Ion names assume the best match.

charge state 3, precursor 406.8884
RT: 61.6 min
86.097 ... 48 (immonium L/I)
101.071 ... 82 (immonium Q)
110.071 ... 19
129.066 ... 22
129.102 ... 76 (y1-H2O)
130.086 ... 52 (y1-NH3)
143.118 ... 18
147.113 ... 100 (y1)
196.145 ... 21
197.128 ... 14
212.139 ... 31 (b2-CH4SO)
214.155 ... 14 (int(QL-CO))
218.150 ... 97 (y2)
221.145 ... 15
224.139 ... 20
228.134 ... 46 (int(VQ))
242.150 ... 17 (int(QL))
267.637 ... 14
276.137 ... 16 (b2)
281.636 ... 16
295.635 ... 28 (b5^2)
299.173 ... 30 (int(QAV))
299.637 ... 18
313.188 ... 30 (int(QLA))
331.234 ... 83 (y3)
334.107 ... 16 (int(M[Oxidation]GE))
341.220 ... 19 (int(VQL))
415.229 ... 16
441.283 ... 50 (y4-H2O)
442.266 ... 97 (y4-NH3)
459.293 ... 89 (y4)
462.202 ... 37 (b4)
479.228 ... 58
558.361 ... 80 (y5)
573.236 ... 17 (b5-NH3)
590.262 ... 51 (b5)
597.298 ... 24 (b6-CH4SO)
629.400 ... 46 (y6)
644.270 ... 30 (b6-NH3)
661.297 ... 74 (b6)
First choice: KM[Oxidation]GEQAVQLAK
Posterior probability: 0.99
PTMs: oxidation on M2
Elemental formula: C51H91N15O17S
Calculated mass: 1217.6438 Da
Explained intensity: 85%
Bond coverage: 8 of 10
From protein: Propionyl-CoA carboxylase alpha chain, mitochondrial (pcca-1, Q19842)
Species: Caenorhabditis elegans
Neutral mass: 1217.643 Da
Residues the ladder does not order: K1-M2, G3-E4

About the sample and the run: Taxon: Caenorhabditis elegans. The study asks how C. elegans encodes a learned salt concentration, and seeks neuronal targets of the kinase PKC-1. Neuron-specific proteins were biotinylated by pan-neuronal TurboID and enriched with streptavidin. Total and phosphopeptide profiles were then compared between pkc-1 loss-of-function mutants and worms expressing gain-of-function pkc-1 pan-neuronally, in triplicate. Sample details: material: whole animals, neuronal proteins labelled by TurboID; genotype: pkc-1(nj3) loss of function; pan-neuronal TurboID; time: young adult; extract: streptavidin-enriched proteins, phosphopeptides. enzyme=trypsin. The fragmentation method was HCD, and the measurements were made on Q Exactive HF.